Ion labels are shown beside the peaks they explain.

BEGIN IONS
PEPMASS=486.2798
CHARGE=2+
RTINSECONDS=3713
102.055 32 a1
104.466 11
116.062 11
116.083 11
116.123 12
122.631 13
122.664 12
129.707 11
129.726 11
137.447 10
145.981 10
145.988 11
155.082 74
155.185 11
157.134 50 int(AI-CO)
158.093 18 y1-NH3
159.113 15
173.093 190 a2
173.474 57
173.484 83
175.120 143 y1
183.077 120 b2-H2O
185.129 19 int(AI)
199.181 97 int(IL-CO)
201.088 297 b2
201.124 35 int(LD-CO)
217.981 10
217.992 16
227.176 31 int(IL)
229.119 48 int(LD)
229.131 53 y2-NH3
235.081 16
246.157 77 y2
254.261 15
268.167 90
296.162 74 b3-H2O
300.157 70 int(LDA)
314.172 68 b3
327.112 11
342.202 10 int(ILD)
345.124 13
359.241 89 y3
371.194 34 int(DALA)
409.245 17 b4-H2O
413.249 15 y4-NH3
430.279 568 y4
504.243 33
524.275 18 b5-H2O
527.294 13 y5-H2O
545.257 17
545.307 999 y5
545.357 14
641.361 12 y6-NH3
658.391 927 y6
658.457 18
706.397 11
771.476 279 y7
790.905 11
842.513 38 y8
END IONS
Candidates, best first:
1. EAILDALAR | high, 99%
Modifications: none
Molecular formula: C42H74N12O14
Monoisotopic mass: 970.5447 Da
Explained intensity: 87%
Backbone bonds with an ion: 8 of 8
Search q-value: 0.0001
Taxon: Nitratidesulfovibrio vulgaris
Stretches of unproven order: none

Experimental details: The sample was sourced from Nitratidesulfovibrio vulgaris str. Hildenborough. Recorded for this sample: strain: Hildenborough DSM 644; material: whole cell pellet; treatment: no sulfamethoxazole; dose: 0 µM; medium: hydrogen, acetate, sulfate; time: day 31, late stationary phase; extract: tryptic digest of crude extract. The protease here was trypsin. Instrument = Orbitrap Fusion; fragmentation = HCD.